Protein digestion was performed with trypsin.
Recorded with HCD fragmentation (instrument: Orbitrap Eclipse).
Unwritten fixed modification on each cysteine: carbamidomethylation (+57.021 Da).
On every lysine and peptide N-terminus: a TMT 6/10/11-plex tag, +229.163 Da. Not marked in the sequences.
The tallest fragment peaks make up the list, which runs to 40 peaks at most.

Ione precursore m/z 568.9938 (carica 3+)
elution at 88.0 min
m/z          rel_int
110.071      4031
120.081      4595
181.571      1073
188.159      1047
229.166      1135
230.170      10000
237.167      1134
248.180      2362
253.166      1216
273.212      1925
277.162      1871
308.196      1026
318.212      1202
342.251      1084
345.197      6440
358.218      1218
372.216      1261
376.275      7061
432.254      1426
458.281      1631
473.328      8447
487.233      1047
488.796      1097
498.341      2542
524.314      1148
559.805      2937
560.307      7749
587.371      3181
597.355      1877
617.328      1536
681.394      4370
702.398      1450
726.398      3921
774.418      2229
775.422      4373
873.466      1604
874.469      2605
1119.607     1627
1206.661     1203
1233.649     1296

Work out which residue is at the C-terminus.
Lysine, symbol K.

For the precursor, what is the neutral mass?
1703.960 Da, which is the difference m/z − 1.00728 multiplied by 3.

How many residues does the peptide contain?
Residues: 10.

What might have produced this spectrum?
DIREFIDNPK [99%]

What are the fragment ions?
tag ion 230.170
y2 473.328
y1 376.275
b1 345.197
immonium F 120.081
b4-NH3 726.398
y3 587.371
b7++ 559.805
b3-NH3 597.355
b2 458.281
b5-NH3 873.466
y4 702.398
b4++ 372.216
y2++ 237.167

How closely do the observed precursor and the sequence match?
m/z calculated: 568.9943. Resulting error: -1.0 ppm.